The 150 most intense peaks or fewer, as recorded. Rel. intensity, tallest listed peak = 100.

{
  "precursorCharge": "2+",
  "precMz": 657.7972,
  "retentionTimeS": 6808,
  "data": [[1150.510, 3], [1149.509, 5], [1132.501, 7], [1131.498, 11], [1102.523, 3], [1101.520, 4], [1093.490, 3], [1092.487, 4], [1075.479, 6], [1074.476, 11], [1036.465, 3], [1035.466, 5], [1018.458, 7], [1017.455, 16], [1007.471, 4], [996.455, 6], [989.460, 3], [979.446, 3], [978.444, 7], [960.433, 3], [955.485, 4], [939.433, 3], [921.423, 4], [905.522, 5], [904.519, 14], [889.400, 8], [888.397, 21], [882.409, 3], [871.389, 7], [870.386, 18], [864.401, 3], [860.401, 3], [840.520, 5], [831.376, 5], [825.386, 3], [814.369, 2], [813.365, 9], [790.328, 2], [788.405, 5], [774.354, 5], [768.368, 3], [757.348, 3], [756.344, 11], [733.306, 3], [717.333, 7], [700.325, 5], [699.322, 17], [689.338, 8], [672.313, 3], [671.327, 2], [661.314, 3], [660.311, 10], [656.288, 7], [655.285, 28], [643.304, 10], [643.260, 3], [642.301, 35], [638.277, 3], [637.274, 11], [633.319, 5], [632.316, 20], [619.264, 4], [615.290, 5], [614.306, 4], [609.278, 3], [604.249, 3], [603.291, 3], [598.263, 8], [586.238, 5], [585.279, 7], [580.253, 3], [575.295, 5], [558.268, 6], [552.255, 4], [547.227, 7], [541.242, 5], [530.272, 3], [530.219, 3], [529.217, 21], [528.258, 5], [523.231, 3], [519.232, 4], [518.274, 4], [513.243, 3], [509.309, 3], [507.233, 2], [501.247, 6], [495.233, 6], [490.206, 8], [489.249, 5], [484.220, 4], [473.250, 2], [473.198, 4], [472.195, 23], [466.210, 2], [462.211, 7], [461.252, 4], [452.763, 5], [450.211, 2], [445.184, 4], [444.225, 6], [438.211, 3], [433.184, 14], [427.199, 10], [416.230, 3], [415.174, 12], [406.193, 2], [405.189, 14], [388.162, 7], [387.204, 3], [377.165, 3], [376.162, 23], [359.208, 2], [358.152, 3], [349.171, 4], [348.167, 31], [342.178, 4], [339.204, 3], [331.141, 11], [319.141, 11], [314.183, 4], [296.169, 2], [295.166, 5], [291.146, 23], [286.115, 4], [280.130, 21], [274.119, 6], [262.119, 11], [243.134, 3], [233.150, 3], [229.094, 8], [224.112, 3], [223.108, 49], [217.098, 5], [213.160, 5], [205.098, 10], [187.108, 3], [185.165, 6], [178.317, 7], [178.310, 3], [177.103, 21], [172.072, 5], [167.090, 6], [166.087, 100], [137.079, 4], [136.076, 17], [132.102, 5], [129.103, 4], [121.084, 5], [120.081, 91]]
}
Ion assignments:
| m/z | ion |
|---|---|
| 166.09 | y1 |
| 223.11 | y2 |
| 280.13 | y3 |
| 427.20 | y4 |
| 484.22 | y5 |
| 541.24 | y6 |
| 598.26 | y7 |
| 655.29 | y8 |
| 768.37 | y9 |
| 825.39 | y10 |
| 882.41 | y11 |
| 939.43 | y12 |
| 996.46 | y13 |
| 172.07 | b3 |
| 319.14 | b4 |
| 376.16 | b5 |
| 433.18 | b6 |
| 490.21 | b7 |
| 547.23 | b8 |
| 660.31 | b9 |
| 717.33 | b10 |
| 774.35 | b11 |
| 831.38 | b12 |
| 888.40 | b13 |
| 1035.47 | b14 |
| 1092.49 | b15 |
| 1149.51 | b16 |
| 205.10 | y2-18 |
| 262.12 | y3-18 |
| 358.15 | b5-18 |
| 415.17 | b6-18 |
| 472.20 | b7-18 |
| 529.22 | b8-18 |
| 642.30 | b9-18 |
| 699.32 | b10-18 |
| 756.34 | b11-18 |
| 813.37 | b12-18 |
| 870.39 | b13-18 |
| 1017.46 | b14-18 |
| 1074.48 | b15-18 |
| 1131.50 | b16-18 |
| 291.15 | a4 |
| 348.17 | a5 |
| 405.19 | a6 |
| 462.21 | a7 |
| 519.23 | a8 |
| 632.32 | a9 |
| 689.34 | a10 |
| 860.40 | a13 |
| 1007.47 | a14 |
| 229.09 | internal-GGGG |
| 120.08 | imm. F |
| 121.08 | imm. F M+1 |
| 167.09 | y1 M+1 |
| 224.11 | y2 M+1 |
| 349.17 | a5 M+1 |
| 377.17 | b5 M+1 |
| 406.19 | a6 M+1 |
| 473.20 | b7-18 M+1 |
| 530.22 | b8-18 M+1 |
| 633.32 | a9 M+1 |
| 643.30 | b9-18 M+1 |
| 656.29 | y8 M+1 |
| 661.31 | b9 M+1 |
| 700.33 | b10-18 M+1 |
| 757.35 | b11-18 M+1 |
| 814.37 | b12-18 M+1 |
| 871.39 | b13-18 M+1 |
| 889.40 | b13 M+1 |
| 1018.46 | b14-18 M+1 |
| 1036.47 | b14 M+1 |
| 1075.48 | b15-18 M+1 |
| 1093.49 | b15 M+1 |
| 1132.50 | b16-18 M+1 |
| 1150.51 | b16 M+1 |
Candidates:
1. GGGFGGGGIGGGGFGGF (almost certain, 99%)
Modifications: none | Calculated mass: 1313.5789 Da | Error: +0.7 ppm | Explained intensity: 72% | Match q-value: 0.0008 | Source protein: Keratin, type II cytoskeletal 1 (KRT1, P04264) | Species: Homo sapiens | Measured neutral mass: 1313.580 Da | Specificity: one end was not made by the enzyme

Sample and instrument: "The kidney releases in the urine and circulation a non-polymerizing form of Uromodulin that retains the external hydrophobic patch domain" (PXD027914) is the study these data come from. Material from Homo sapiens was analysed. Protease used: chymotrypsin. The method of fragmentation was HCD.